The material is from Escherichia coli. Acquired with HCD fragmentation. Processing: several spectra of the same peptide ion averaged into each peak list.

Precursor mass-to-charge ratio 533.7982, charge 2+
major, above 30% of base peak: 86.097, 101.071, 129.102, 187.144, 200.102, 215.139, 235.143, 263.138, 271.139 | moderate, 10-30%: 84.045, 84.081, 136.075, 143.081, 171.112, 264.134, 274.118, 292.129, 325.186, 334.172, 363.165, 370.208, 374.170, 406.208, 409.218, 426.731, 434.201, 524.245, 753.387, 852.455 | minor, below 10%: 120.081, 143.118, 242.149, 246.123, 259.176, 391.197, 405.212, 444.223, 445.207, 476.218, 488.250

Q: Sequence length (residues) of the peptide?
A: 9 residues.

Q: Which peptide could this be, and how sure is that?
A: TLVTKN(deam)SFR
Probability correct: 0.99
Other contenders: none

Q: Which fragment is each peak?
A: 187.144 -> a2, 215.139 -> b2, 86.097 -> Imm-L/I, 753.387 -> y6, 524.245 -> y4, 409.218 -> y3, 852.455 -> y7, 426.731 -> y7++, 84.081 -> Imm-K-NH3, 120.081 -> Imm-F

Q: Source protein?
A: Formate acetyltransferase 1 (pflB, P09373), residues 348 to 356; number of other genes with the same peptide: 1.

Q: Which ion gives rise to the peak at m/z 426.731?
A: mz=426.731; ion=y7++; description=the last 7 residues (VTKNSFR), charge 2+